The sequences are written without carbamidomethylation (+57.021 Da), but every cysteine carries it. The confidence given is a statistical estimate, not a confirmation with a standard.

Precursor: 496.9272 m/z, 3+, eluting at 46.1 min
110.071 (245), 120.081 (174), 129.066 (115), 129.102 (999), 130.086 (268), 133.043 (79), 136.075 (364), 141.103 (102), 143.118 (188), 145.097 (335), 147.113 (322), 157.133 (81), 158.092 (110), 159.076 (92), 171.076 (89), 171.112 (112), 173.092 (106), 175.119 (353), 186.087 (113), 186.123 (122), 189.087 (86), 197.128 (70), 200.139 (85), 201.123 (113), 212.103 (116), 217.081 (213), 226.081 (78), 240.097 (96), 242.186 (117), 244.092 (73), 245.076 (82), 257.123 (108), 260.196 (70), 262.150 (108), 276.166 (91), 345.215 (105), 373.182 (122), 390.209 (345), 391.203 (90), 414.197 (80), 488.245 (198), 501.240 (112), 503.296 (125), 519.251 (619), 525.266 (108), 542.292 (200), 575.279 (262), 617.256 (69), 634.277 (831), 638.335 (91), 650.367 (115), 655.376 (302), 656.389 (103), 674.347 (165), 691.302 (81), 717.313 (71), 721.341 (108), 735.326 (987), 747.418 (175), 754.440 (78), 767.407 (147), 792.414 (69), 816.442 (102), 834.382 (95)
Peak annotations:
b3-H2O++ 141.103
y1-NH3 158.092
y1 175.119
b2 242.186
y2 276.166
y3-NH3 373.182
y3 390.209
internal-GIEN 414.197
y4-H2O 501.240
y4 519.251
y5-NH3 617.256
y5 634.277
b6 655.376
y6-H2O 717.313
y6 735.326
b7 754.440
Top candidate: LKGIENVTDENTR (prob. 98%)
PTMs: none
Chemical formula: C61H105N19O24
Precursor error: +1.2 ppm
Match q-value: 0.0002
Source protein: Sulfotransferase domain-containing protein (MEDL_15578, A0A8S3R715)
Protein positions: 113-125
Species: Mytilus edulis
Order not fixed by the main ion series: L1-K2, G3-N6

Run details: Taxon: Mytilus edulis. Experimental condition: material: digestive gland mitochondria; extract: phosphoprotein enrichment; treatment: hypoxia-reoxygenation (10 min anoxia, 15 min reoxygenation). Peptides were generated by digestion with trypsin. Measurements were performed with Q Exactive as the instrument.